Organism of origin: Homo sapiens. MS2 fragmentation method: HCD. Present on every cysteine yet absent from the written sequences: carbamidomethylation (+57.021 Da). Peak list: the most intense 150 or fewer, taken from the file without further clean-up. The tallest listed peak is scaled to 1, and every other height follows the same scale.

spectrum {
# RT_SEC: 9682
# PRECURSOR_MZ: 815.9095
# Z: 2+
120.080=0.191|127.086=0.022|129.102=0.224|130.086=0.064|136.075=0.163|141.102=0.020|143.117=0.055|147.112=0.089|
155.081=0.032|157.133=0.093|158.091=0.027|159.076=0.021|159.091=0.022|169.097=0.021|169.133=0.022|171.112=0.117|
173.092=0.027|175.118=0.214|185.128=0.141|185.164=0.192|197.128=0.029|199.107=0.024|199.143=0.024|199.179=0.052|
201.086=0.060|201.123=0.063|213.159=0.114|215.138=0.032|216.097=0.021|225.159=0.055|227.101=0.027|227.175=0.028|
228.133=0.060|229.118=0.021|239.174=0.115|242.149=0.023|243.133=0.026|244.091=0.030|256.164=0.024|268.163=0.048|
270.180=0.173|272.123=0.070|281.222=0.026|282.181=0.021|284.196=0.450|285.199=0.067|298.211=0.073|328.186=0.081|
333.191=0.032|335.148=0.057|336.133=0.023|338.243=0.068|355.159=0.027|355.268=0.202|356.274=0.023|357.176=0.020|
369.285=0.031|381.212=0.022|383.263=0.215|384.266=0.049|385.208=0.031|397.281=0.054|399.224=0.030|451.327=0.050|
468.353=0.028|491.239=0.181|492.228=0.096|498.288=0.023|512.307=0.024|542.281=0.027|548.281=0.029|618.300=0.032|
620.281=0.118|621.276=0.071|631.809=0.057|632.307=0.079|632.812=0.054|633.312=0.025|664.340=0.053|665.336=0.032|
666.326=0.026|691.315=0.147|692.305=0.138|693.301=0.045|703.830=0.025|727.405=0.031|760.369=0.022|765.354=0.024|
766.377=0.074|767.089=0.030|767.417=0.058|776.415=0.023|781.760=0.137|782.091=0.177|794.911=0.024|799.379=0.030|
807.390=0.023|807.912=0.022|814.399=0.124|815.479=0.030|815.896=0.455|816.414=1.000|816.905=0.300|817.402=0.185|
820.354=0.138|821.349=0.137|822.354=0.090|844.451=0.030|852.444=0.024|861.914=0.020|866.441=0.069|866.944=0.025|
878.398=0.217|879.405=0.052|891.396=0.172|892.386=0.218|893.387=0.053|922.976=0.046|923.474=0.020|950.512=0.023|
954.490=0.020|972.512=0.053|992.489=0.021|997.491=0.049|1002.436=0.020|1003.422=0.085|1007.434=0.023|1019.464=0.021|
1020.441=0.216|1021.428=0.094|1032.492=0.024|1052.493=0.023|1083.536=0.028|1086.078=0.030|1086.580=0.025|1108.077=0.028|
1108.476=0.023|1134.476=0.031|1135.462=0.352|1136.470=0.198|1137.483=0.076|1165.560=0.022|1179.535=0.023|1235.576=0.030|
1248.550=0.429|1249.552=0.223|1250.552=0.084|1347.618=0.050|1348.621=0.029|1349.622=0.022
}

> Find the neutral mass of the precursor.
(m/z − 1.00728) × 2 = 1629.804 Da.

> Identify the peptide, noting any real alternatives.
  LGLVLDQ[+0.9840]AEAEGVCR	firm

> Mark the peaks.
{"143.12": "a2", "158.09": "y1-NH3", "171.11": "b2", "175.12": "y1", "270.18": "GLV internal", "272.12": "AEA internal", "284.20": "b3", "285.20": "b3 iso1", "328.19": "VLD internal", "335.15": "y2", "355.27": "a4", "356.27": "a4 iso1", "357.18": "AEGV internal", "383.26": "b4", "384.27": "b4 iso1", "491.24": "y4", "620.28": "y5", "691.32": "y6", "807.39": "precursor-NH3++", "820.35": "y7", "821.35": "y7 iso1", "822.35": "y7 iso2", "891.40": "y8", "1002.44": "y9-H2O", "1003.42": "y9-NH3", "1020.44": "y9", "1135.46": "y10", "1136.47": "y10 iso1", "1137.48": "y10 iso2", "1248.55": "y11", "1249.55": "y11 iso1", "1250.55": "y11 iso2", "1347.62": "y12", "1348.62": "y12 iso1", "1349.62": "y12 iso2"}

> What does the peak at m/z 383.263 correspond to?
m/z 383.263, ion b4, the first 4 residues (LGLV), charge 1+.

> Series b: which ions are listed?
b2, b3 and b4.

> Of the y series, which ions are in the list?
y1, y2, y4, y5, y6, y7, y8, y9, y10, y11 and y12.

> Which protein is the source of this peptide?
Calcyphosin (CAPS, Q13938), residues 139 to 153.